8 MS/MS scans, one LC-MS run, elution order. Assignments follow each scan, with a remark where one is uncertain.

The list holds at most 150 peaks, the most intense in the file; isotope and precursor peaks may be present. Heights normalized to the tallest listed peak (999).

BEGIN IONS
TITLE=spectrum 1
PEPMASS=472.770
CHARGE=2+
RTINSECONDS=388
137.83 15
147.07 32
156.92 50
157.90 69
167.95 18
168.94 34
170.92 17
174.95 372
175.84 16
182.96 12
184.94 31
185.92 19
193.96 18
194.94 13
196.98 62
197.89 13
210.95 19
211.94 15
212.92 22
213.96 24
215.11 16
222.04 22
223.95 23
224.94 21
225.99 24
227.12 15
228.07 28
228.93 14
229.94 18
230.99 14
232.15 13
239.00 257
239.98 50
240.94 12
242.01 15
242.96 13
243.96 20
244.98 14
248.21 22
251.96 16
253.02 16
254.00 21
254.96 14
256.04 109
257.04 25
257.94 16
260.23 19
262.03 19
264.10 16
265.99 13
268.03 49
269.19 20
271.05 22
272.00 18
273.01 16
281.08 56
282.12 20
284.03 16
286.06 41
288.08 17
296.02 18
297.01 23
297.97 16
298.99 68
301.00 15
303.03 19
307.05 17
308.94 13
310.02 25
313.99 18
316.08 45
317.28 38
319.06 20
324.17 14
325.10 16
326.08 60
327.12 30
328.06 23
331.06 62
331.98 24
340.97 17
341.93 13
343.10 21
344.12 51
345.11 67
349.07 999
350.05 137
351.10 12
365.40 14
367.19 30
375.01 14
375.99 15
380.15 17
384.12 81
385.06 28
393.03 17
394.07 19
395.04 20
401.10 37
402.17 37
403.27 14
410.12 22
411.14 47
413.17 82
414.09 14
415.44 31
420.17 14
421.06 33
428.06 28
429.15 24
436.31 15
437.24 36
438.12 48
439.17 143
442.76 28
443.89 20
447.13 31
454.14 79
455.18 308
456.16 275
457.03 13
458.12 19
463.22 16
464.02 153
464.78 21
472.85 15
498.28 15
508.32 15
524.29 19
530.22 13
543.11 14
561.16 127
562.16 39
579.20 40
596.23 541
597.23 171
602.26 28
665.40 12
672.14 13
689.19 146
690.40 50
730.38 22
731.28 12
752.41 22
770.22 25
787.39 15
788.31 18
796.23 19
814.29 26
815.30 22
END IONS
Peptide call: VRKPDSSR [0.99]
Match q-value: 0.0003
Fragment annotation:
m/z 349.07: y3
m/z 596.23: b5
m/z 174.95: y1
m/z 239.00: b2-NH3
m/z 597.23: b5+i
m/z 689.19: y6
m/z 350.05: y3+i
m/z 561.16: y5
m/z 256.04: b2
m/z 384.12: b3
m/z 331.06: y3-H2O
m/z 579.20: b5-NH3
m/z 562.16: y5+i
m/z 367.19: b3-NH3
m/z 228.07: a2
m/z 385.06: b3+i
m/z 770.22: b7

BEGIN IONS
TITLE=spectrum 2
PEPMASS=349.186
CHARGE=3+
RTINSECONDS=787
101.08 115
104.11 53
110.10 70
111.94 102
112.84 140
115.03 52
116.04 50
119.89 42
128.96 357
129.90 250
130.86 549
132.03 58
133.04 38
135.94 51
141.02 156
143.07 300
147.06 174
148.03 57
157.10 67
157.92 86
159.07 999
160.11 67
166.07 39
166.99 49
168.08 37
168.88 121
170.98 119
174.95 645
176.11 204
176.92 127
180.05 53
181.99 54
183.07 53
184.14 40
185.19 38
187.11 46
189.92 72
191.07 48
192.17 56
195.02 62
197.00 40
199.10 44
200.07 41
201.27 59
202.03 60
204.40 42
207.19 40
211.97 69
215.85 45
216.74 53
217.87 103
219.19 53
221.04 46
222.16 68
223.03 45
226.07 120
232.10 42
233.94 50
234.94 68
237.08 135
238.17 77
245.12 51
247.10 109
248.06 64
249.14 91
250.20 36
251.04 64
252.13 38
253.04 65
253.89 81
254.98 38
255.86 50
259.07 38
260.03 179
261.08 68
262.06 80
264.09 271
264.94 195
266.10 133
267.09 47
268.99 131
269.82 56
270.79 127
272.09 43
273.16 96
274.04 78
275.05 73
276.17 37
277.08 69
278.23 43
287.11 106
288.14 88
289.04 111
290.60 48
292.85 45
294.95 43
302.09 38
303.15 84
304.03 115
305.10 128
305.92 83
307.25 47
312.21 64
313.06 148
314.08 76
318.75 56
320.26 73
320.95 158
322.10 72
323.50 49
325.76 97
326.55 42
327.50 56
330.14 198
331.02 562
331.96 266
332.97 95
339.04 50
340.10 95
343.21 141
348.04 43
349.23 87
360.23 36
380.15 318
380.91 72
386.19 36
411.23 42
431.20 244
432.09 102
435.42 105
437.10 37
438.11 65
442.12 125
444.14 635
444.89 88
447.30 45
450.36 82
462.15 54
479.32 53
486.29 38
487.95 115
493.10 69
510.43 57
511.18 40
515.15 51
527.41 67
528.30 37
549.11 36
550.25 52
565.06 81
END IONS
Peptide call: ASQLDEARR [0.99]
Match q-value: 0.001
Fragment annotation:
m/z 159.07: b2
m/z 174.95: y1
m/z 444.14: y7^2
m/z 331.02: y2
m/z 130.86: a2
m/z 380.15: y6^2
m/z 487.95: y8^2
m/z 287.11: b3
m/z 515.15: b5

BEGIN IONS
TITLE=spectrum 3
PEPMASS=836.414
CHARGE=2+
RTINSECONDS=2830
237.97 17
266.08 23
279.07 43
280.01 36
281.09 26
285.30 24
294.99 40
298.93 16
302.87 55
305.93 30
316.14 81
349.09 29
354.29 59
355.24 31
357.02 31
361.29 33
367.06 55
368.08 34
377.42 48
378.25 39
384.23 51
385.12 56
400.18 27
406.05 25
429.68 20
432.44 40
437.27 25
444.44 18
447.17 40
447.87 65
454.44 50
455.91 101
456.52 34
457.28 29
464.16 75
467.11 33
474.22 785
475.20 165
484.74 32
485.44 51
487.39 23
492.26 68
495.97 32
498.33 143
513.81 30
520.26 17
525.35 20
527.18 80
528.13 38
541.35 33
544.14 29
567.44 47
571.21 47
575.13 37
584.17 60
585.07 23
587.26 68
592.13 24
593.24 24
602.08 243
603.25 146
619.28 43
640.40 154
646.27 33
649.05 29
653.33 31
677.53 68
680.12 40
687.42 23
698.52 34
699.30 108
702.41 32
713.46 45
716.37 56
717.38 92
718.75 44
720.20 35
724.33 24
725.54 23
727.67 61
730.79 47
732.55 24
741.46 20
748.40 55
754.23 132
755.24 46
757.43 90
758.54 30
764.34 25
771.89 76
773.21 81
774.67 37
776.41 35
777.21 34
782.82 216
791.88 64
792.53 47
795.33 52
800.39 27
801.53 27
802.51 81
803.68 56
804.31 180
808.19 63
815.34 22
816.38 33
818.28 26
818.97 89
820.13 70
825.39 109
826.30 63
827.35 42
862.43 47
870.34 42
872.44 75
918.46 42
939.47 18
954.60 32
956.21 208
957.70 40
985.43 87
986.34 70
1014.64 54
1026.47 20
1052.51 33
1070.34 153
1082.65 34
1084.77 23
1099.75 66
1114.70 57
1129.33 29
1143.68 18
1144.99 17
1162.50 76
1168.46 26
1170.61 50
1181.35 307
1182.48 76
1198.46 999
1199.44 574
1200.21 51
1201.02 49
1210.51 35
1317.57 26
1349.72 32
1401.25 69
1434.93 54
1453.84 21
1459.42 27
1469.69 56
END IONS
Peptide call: VLAARENAMNQPGTEA [0.99]
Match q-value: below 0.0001
Fragment annotation:
m/z 1198.46: b11
m/z 474.22: y5
m/z 1199.44: b11+i
m/z 1181.35: b11-NH3
m/z 602.08: y6
m/z 956.21: b9
m/z 475.20: y5+i
m/z 640.40: b6
m/z 1070.34: b10
m/z 754.23: b7
m/z 825.39: b8
m/z 699.30: y7-NH3
m/z 1182.48: b11-NH3+i
m/z 826.30: b8+i
m/z 584.17: y6-H2O
m/z 755.24: b7+i
m/z 1459.42: y14
m/z 266.08: b3-H2O

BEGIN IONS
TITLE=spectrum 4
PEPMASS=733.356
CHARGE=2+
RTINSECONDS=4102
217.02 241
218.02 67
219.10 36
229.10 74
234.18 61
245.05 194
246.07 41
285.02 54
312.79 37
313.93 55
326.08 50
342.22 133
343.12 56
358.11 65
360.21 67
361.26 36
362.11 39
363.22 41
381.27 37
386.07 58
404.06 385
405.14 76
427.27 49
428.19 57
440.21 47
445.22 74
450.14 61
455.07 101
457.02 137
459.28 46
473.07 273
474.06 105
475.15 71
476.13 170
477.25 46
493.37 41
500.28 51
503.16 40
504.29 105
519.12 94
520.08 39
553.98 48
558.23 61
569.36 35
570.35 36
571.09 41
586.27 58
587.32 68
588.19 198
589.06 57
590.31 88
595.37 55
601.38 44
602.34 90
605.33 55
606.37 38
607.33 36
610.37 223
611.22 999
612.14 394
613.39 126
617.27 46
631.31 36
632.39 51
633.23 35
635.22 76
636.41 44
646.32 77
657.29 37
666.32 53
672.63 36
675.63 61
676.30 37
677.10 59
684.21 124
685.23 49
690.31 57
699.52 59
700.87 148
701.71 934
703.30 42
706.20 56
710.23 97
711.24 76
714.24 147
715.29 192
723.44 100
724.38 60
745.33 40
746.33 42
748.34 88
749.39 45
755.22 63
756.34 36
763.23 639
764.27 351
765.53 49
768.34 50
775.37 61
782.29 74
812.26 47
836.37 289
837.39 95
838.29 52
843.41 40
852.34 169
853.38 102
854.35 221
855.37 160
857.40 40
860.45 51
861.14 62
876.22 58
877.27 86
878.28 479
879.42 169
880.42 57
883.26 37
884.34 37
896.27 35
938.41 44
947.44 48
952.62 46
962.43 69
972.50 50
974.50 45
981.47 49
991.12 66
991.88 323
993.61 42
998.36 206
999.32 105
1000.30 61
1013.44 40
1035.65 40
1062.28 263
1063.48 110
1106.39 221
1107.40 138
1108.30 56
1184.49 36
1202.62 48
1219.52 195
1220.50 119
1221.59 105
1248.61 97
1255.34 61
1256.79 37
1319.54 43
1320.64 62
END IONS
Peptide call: RM[Oxidation]AEMIQADWAK [0.60] or RMAEM[Oxidation]IQADWAK [0.35]
The site of the modification is ambiguous.
Fragment annotation, taking the likeliest candidate:
m/z 404.06: y3
m/z 1062.28: b9
m/z 476.13: a4
m/z 504.29: b4
m/z 1248.61: b10
m/z 519.12: y4
m/z 748.34: b6
m/z 590.31: y5
m/z 405.14: y3+i
m/z 635.22: b5
m/z 962.43: y8
m/z 358.11: b3-NH3
m/z 947.44: b8
m/z 617.27: b5-H2O
m/z 749.39: b6+i
m/z 1319.54: b11
m/z 520.08: y4+i

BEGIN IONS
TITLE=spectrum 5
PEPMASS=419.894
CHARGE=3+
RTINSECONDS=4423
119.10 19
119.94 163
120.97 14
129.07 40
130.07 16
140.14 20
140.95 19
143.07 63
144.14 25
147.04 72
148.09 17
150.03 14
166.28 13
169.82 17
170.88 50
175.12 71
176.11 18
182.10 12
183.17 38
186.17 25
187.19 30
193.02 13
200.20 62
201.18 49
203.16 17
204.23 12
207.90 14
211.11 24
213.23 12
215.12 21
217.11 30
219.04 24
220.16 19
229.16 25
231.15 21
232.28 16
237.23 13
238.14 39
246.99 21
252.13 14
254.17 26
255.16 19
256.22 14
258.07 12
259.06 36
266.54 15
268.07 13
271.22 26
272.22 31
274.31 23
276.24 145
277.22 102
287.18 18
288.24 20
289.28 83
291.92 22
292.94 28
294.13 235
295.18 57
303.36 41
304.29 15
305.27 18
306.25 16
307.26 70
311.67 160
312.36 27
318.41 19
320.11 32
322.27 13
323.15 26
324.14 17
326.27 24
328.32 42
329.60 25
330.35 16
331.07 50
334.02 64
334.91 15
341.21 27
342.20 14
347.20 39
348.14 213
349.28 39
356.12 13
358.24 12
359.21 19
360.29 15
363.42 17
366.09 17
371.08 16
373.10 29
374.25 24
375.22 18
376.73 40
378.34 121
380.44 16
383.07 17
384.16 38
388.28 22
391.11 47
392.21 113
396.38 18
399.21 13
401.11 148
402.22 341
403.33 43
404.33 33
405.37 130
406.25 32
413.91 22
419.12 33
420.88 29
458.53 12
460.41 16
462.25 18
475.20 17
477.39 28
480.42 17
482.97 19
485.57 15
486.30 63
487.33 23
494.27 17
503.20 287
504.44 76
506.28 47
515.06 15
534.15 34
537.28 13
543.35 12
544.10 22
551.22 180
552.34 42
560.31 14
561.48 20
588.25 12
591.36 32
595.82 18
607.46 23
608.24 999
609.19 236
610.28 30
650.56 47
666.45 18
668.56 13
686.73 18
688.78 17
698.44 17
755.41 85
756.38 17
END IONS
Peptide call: FKQVFGQEFK [0.99]
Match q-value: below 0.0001
Fragment annotation:
m/z 608.24: y5
m/z 503.20: b4
m/z 609.19: y5+i
m/z 294.13: y2
m/z 551.22: y4
m/z 119.94: F immonium
m/z 276.24: y4^2 or b2
m/z 378.34: y6^2
m/z 755.41: y6
m/z 147.04: y1
m/z 552.34: y4+i
m/z 756.38: y6+i

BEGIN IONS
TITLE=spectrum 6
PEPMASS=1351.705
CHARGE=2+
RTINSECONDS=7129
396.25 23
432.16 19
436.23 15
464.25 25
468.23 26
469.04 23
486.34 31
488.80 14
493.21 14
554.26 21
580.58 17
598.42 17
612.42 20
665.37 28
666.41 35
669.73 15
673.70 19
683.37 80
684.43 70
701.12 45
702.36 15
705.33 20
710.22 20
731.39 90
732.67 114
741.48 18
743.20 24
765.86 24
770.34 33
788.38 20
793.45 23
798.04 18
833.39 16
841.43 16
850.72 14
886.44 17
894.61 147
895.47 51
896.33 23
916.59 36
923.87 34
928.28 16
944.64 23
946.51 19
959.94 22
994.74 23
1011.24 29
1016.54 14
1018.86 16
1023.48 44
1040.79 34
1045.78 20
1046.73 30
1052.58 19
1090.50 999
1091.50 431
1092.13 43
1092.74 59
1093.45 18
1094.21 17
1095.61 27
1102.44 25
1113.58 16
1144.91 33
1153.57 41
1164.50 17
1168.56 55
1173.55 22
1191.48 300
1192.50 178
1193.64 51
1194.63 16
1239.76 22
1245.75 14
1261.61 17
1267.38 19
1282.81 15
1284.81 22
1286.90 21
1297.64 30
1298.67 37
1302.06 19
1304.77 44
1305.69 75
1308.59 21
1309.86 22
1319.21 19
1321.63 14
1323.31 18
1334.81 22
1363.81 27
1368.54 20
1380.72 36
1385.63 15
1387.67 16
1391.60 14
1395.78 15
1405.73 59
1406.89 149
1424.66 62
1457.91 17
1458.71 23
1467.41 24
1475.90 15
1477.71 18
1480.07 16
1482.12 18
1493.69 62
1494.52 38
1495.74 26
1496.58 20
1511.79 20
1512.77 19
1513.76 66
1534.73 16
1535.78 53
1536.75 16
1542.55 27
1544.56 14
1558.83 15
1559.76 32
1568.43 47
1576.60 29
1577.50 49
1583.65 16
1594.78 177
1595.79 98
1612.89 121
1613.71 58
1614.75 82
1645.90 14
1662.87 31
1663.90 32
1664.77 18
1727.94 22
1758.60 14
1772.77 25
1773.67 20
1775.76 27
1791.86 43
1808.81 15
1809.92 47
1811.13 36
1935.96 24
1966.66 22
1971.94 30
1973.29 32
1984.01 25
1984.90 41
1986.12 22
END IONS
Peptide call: VQGDLSTPELQETLTPVYPTTEGVK [0.90]
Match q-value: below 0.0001
Fragment annotation:
m/z 1090.50: y10
m/z 1091.50: y10+i
m/z 1191.48: y11
m/z 1192.50: y11+i
m/z 1594.78: b15-H2O
m/z 894.61: y8
m/z 1612.89: b15
m/z 731.39: y7
m/z 683.37: b7-H2O
m/z 1493.69: b14-H2O
m/z 1405.73: y13
m/z 1613.71: b15+i
m/z 1168.56: b11
m/z 895.47: y8+i
m/z 1023.48: b10-NH3
m/z 1304.77: y12
m/z 1791.86: b17-NH3
m/z 1984.90: y18-NH3
m/z 1494.52: b14-H2O+i
m/z 1380.72: b13-H2O
m/z 770.34: a8
m/z 1663.90: y15+i
m/z 1662.87: y15
m/z 1297.64: b12
m/z 1971.94: b18
m/z 1984.01: y18-H2O
m/z 1173.55: y11-H2O
m/z 1511.79: b14
m/z 1512.77: b14+i

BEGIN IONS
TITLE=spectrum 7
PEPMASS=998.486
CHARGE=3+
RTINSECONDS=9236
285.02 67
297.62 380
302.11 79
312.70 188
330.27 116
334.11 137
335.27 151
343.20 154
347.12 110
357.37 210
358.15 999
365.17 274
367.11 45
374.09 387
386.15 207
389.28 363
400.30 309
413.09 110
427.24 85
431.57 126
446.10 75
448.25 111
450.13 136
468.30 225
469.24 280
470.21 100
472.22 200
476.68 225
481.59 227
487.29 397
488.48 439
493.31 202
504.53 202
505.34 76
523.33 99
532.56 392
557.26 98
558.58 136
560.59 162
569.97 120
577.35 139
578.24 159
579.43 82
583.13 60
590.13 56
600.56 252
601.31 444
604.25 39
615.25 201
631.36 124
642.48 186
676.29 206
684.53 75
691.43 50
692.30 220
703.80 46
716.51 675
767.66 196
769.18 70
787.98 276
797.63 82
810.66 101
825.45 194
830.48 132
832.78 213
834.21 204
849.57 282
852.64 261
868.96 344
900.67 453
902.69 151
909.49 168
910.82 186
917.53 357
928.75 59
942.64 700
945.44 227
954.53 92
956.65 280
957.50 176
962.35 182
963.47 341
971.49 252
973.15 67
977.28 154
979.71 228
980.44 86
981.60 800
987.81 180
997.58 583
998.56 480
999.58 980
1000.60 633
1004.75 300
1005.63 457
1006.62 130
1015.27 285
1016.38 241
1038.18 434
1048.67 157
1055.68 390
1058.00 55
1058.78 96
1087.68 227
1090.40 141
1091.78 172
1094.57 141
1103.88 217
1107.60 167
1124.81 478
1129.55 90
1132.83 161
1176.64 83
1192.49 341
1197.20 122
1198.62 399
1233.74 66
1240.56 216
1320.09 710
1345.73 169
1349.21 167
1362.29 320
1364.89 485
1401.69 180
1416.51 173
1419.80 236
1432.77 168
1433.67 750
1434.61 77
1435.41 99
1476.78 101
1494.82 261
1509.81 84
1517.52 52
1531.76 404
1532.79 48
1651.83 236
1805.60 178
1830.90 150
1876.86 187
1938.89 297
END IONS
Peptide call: FPEGTSEEQIDKTVDDFINEVIEPNK [0.90]
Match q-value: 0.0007
Fragment annotation:
m/z 358.15: y3
m/z 942.64: y8
m/z 1005.63: b9
m/z 601.31: b6-H2O
m/z 1531.76: y13
m/z 487.29: y4
m/z 1055.68: y9
m/z 374.09: b3
m/z 917.53: y24^3
m/z 1938.89: b17
m/z 469.24: y4-H2O
m/z 600.56: y5
m/z 1432.77: y12
m/z 1006.62: b9+i
m/z 470.21: y4-H2O+i
m/z 1233.74: b11
m/z 1532.79: y13+i

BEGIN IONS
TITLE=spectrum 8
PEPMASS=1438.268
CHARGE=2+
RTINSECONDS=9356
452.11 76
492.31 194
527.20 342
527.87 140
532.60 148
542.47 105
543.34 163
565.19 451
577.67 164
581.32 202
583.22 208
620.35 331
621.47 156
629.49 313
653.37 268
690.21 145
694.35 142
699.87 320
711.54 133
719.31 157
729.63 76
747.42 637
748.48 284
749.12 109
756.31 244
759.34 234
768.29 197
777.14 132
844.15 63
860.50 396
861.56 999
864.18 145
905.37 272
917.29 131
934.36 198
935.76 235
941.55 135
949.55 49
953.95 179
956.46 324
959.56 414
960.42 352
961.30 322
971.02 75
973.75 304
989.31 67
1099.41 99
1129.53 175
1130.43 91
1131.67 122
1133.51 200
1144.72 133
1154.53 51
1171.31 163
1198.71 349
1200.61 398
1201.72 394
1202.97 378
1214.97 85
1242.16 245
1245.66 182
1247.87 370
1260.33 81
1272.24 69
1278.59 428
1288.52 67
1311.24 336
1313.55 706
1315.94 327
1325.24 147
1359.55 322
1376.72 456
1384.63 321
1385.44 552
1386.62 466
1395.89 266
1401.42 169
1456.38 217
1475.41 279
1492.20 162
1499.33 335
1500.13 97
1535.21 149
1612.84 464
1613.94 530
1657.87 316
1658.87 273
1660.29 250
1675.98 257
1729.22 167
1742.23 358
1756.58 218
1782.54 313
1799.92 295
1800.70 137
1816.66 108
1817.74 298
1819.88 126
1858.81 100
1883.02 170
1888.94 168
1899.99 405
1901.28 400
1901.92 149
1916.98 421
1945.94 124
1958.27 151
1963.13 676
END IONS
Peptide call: LSSAQPTAGTGYELDAIAAVVLGGTSLAGGK [0.90]
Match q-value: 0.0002
Fragment annotation:
m/z 747.42: y9
m/z 1613.94: y18+i
m/z 1612.84: y18
m/z 1376.72: b14
m/z 1916.98: b20
m/z 959.56: y11
m/z 1899.99: b20-NH3
m/z 1200.61: y14
m/z 860.50: y10
m/z 1384.63: y16
m/z 1799.92: b19-H2O
m/z 748.48: y9+i
m/z 756.31: b8
m/z 1245.66: b13-H2O
m/z 1129.53: y13
m/z 1888.94: a20
m/z 941.55: y11-H2O
m/z 1130.43: y13+i

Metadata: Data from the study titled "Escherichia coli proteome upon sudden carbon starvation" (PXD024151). The biological material was derived from Escherichia coli. The study compares the proteome of Escherichia coli in exponential growth in LB with cells that were suddenly shifted to carbon-free M9 salts for 4 hours. Each condition has two biological replicates, analysed label-free. The sample: material: cells. The peptides come from proteins digested with trypsin. The measurements used LTQ Orbitrap Elite as the mass spectrometer and CID for fragmentation. Fragment tolerance: 0.5 m/z.